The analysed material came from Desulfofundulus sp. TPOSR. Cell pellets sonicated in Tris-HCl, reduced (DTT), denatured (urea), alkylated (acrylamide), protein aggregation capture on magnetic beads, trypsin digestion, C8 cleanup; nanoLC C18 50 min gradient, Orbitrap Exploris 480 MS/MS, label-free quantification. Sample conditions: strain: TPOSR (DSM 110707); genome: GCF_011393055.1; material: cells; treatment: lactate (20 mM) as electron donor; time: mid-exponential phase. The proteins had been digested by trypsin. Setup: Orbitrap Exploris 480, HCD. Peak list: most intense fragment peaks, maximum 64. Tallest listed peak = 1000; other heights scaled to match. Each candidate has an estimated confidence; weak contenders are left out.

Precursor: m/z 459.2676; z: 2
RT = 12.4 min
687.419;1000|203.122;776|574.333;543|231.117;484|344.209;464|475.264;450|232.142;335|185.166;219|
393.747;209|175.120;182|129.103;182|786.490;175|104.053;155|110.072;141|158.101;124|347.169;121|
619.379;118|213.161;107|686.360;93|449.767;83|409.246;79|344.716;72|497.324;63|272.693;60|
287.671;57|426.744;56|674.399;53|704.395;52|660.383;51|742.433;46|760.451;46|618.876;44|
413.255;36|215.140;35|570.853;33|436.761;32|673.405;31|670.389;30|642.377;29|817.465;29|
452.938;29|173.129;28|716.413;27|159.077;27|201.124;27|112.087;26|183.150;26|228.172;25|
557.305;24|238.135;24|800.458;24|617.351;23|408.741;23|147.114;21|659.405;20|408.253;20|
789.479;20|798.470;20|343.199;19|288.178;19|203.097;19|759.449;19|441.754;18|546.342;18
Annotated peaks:
- 175.120: y1
- 232.142: y2
- 347.169: y3
- 475.264: y4
- 238.135: y4(2+)
- 574.333: y5
- 287.671: y5(2+)
- 687.419: y6
- 344.209: y6(2+)
- 786.490: y7
- 393.747: y7(2+)
- 231.117: b2
- 557.305: y5-NH3
- 670.389: y6-NH3
- 203.122: a2
- 185.166: internal VL-CO
- 213.161: internal VL
- 228.172: internal VK
- 343.199: internal VKD
- 104.053: imm(M)
- 112.087: imm(R-NH3)
Top hit: MVLVKDGR (99%)
Calculated monoisotopic mass: 916.5164 Da; Matched intensity: 73%; Bonds covered: 7 of 7; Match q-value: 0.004; Source protein: Diaminopimelate decarboxylase (lysA, A0A1M6HEM3); Protein positions: 405-412; Observed mass: 916.521 Da; Peptide ends: one end was not made by the enzyme; Residues whose order the peaks leave open: none